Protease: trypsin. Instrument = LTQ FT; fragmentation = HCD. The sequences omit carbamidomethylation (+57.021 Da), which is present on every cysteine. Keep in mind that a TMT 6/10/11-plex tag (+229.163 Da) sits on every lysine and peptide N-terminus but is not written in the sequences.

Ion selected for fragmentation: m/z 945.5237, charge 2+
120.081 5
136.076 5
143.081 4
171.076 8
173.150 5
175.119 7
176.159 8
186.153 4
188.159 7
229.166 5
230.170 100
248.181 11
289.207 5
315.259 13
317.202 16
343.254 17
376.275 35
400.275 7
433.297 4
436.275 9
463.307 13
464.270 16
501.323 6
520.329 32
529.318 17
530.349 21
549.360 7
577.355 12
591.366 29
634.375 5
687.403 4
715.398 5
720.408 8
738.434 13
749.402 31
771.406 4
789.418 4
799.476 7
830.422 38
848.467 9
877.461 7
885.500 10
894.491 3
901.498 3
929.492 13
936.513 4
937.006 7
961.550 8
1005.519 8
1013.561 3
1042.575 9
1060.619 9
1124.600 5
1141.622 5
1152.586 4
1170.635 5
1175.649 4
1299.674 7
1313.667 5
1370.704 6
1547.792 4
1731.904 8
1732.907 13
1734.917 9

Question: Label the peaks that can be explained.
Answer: {"y1": 376.275, "y2": 463.307, "y3": 520.329, "y4": 591.366, "y5": 738.434, "y6": 885.500, "y7": 1013.561, "y8": 1141.622, "y10": 1313.667, "b1": 317.202, "b2": 464.270, "b3": 577.355, "b4": 634.375, "b5": 749.402, "b6": 877.461, "b7": 1005.519, "b8": 1152.586, "b10": 1370.704, "y8-NH3": 1124.600, "a1": 289.207, "a2": 436.275, "a3": 549.360, "precursor-H2O(2+)": 936.513, "precursor-NH3(2+)": 937.006, "imm. F": 120.081, "tag ion": 230.170}

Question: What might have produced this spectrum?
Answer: SFLGDQQFFAGSK
ID confidence: 0.90

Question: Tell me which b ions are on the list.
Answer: b1, b2, b3, b4, b5, b6, b7, b8 and b10.